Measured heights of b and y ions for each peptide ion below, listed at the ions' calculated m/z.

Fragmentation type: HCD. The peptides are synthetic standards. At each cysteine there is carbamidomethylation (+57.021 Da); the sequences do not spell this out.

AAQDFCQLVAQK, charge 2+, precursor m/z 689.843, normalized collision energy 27
143.081 25 b2
147.113 27 y1
271.140 18 b3
275.171 19 y2
346.208 100 y3
386.167 21 b4
423.729 3 y7(2+)
445.277 41 y4
497.263 3 y8(2+)
533.235 10 b5
558.361 21 y5
618.806 31 y10(2+)
654.324 7 y11(2+)
686.420 21 y6
693.266 5 b6
821.325 5 b7
846.450 57 y7
934.409 12 b8
993.519 46 y8
1033.477 10 b9
1104.514 4 b10
1108.546 73 y9
1232.573 2 b11
1236.604 11 y10

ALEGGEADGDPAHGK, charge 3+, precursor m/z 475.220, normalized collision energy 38
147.113 5 y1
185.128 32 b2
204.134 21 y2
255.145 16 y5(2+)
312.659 1 y6(2+)
314.171 2 b3
341.193 48 y3
398.683 3 y8(2+)
412.230 12 y4
428.214 1 b5
434.201 3 y9(2+)
509.283 100 y5
555.744 2 y12(2+)
557.257 2 b6
624.310 5 y6
681.331 21 y7
796.358 21 y8
867.396 17 y9
996.438 2 y10
1053.460 1 y11
1110.481 1 y12

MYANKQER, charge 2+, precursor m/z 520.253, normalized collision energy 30
175.119 23 y1
295.111 25 b2
366.148 12 b3
373.201 40 y6(2+)
432.220 19 y3
454.733 70 y7(2+)
560.315 18 y4
674.358 32 y5
745.395 100 y6
908.458 25 y7

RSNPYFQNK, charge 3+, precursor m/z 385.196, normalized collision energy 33
147.113 14 y1
195.111 1 y3(2+)
244.140 6 b2
261.156 18 y2
358.183 100 b3
389.214 3 y3
455.236 3 b4
536.283 20 y4
618.299 3 b5
699.346 4 y5

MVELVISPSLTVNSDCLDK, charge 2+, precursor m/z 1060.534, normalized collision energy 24
231.116 12 b2
360.159 28 b3
473.243 58 b4
535.254 4 y4
572.311 57 b5
685.395 22 b6
718.340 6 y13(2+)
772.427 20 b7
824.417 2 y15(2+)
851.356 12 y7
945.480 4 y17(2+)
950.425 6 y8
1051.472 8 y9
1164.557 4 y10
1251.589 5 y11
1348.641 100 y12
1435.673 91 y13
1548.757 60 y14
1647.826 14 y15

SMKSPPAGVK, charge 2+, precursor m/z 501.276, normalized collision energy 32
147.113 25 y1
219.080 8 b2
246.181 2 y2
284.676 4 y6(2+)
347.175 4 b3
392.240 33 y8(2+)
434.207 19 b4
457.760 3 y9(2+)
471.293 10 y5
568.345 96 y6
655.377 100 y7
756.371 4 b8
783.472 43 y8
855.439 4 b9

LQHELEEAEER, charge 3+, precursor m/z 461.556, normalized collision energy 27
175.119 19 y1
217.106 2 y3(2+)
242.150 3 b2
252.624 9 y4(2+)
254.629 4 b4(2+)
304.162 48 y2
311.171 6 b5(2+)
375.693 17 b6(2+)
379.209 13 b3
433.204 64 y3
440.214 10 b7(2+)
475.733 2 b8(2+)
504.241 100 y4
508.251 38 b4
571.260 10 y9(2+)
621.336 36 b5
633.284 84 y5
635.289 6 y10(2+)
750.378 28 b6
762.326 22 y6
875.411 4 y7
879.421 13 b7
950.458 2 b8
1004.453 4 y8

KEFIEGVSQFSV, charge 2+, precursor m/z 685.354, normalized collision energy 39
118.086 33 y1
205.118 100 y2
258.145 23 b2
352.187 9 y3
352.684 2 b6(2+)
402.219 1 b7(2+)
405.213 23 b3
445.735 4 b8(2+)
480.245 1 y4
518.297 24 b4
647.340 19 b5
704.361 40 b6
803.430 36 b7
890.462 10 b8
1018.520 16 b9
1165.589 1 b10

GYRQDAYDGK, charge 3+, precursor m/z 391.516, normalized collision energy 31
147.113 24 y1
204.134 100 y2
221.092 3 b2
241.616 4 y4(2+)
310.643 4 b5(2+)
319.161 68 y3
377.193 18 b3
476.728 29 y8(2+)
482.225 61 y4
505.252 10 b4
553.262 16 y5
558.259 4 y9(2+)
620.279 47 b5
668.289 6 y6
691.316 16 b6